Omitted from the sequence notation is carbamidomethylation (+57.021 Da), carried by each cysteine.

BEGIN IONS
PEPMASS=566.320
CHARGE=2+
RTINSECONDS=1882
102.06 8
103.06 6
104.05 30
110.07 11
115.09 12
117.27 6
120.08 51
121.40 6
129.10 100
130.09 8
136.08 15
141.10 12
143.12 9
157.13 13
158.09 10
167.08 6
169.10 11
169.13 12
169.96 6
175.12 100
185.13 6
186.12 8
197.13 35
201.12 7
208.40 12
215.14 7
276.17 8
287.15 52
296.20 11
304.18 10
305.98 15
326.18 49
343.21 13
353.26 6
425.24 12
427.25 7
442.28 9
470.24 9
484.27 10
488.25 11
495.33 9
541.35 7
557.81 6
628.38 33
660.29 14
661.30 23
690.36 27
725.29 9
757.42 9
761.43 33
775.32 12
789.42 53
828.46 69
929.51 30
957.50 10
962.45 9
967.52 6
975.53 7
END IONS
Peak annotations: 175.12 (y1 +R), 343.21 (y3 +PA), 442.28 (y4 +V), 541.35 (y5 +V), 628.38 (y6 +S), 757.42 (y7 +E), 828.46 (y8 +A), 304.18 (b2 +FR), 690.36 (b6), 789.42 (b7 +V), 158.09 (y1-NH3), 326.18 (y3-NH3), 484.27 (y9-NH3^2+), 287.15 (b2-NH3), 761.43 (a7), 557.81 (parent-NH3^2+), 141.10 (PA-CO internal), 169.10 (PA internal), 169.13 (VP-CO internal), 197.13 (VP internal), 296.20 (VVP internal), 102.06 (imm(E)), 120.08 (imm(F))
Putative IDs: {"FRAESVVPAR": "99%"}
Elemental formula: C50H82N16O14
Share of listed intensity explained: 57%
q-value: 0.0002
Precursor neutral mass: 1130.625 Da
Order not fixed by the main ion series: F1-R2, P8-A9

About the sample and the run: The biological source of the sample is Homo sapiens. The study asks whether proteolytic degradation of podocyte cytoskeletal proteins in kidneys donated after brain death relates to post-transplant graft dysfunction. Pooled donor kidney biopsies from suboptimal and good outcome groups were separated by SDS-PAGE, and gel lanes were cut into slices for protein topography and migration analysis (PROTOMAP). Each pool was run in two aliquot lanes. Sample details: run type: fraction series; material: kidney cortex biopsy, pooled; fraction: gel slice 15. Peptides were produced with trypsin as the protease. Mass spectrometer used: Q Exactive HF.